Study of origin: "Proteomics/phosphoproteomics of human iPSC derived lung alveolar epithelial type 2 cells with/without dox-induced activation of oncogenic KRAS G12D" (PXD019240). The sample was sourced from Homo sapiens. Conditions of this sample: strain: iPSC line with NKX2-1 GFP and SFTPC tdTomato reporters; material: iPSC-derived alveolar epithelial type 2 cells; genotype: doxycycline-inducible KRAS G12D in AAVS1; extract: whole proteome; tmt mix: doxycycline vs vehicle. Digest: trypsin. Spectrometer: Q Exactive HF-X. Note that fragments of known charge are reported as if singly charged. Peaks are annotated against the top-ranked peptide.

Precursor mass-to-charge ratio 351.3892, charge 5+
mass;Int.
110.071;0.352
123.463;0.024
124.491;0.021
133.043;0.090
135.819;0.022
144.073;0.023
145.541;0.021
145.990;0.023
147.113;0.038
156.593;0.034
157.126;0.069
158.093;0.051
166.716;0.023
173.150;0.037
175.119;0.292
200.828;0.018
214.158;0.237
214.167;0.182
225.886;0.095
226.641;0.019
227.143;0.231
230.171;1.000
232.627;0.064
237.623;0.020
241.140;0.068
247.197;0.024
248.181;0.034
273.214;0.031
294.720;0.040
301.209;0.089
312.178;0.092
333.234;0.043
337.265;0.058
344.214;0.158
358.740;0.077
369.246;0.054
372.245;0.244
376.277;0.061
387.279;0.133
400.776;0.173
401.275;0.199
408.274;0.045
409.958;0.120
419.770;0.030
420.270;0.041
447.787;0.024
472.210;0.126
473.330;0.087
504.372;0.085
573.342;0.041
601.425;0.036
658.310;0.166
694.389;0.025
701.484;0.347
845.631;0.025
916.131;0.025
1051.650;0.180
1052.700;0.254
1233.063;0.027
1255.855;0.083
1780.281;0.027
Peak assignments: 175.12 (y1 +R), 312.18 (y2 +H), 156.59 (y2 2+), 472.21 (y3 +C[Carbamidomethyl]), 658.31 (y5 +SV), 344.21 (b1 +[TMT6plex]-N), 241.14 (b2 2+ +H), 419.77 (b3 2+ +K[TMT6plex]), 158.09 (y1-NH3), 232.63 (b2-NH3 2+), 110.07 (Imm-H), 133.04 (Imm-C(cam)), 230.17 (cleaved tag)
Leading candidate: [TMT6plex]-NHK[TMT6plex]C[Carbamidomethyl]PSVC[Carbamidomethyl]HR [99%]
Mods: a TMT 6/10/11-plex tag on the N-terminus, a TMT 6/10/11-plex tag on K3, carbamidomethylation on C4 and carbamidomethylation on C8 | Theoretical neutral mass: 1751.9078 Da | Precursor mass error: +1.1 ppm | Explained intensity: 40% | Backbone bonds with an ion: 7 of 9 | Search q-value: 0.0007 | Protein match: NF-X1-type zinc finger protein NFXL1 (NFXL1, Q6ZNB6) | Residues: 505-514 | Measured neutral mass: 1751.910 Da